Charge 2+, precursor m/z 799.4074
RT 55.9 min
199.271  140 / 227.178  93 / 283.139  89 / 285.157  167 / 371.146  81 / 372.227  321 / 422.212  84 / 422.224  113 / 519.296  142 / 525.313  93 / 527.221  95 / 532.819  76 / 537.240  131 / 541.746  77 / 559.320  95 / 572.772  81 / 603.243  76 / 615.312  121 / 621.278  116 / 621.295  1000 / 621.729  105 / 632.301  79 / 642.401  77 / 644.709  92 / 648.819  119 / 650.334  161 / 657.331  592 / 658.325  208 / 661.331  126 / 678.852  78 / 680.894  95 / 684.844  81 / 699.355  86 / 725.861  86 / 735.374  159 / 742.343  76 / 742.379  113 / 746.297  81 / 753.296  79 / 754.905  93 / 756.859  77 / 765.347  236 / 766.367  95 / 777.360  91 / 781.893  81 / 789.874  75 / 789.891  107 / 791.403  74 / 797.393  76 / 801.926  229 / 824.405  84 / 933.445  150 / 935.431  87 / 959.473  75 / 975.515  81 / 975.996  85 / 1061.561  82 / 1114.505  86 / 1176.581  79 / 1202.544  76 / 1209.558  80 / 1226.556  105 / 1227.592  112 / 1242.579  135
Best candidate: NGIHDLDNISFPKQ
Chance of being right: 99%
Chemical formula: C70H108N20O23; Monoisotopic mass: 1596.7896 Da; Intensity explained: 29%; Cleavages seen: 8 of 13; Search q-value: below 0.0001; Source protein: Proteasome subunit beta type-2 (PSMB2, P49721); Protein positions: 186-199; Precursor neutral mass: 1596.800 Da; Termini: one end was not made by the enzyme
Peak assignments:
| m/z | ion |
|---|---|
| 372.227 | y3 |
| 519.296 | y4 |
| 1061.561 | y9 |
| 1176.581 | y10 |
| 657.331 | y11^2 |
| 742.379 | y13^2 |
| 285.157 | b3 |
| 422.212 | b4 |
| 537.240 | b5 |
| 650.334 | b6 |
| 765.347 | b7 |
| 1226.556 | b11 |
| 648.819 | y11-NH3^2 |
| 1209.558 | b11-NH3 |

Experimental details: Taxonomy: Homo sapiens. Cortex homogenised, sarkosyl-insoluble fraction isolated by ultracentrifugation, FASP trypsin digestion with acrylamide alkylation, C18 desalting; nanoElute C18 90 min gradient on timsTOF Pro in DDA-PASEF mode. Recorded for this sample: material: cerebral cortex; clinical group: Alzheimer disease; extract: sarkosyl-insoluble fraction. Cleavage enzyme: trypsin. MS instrument: timsTOF Pro.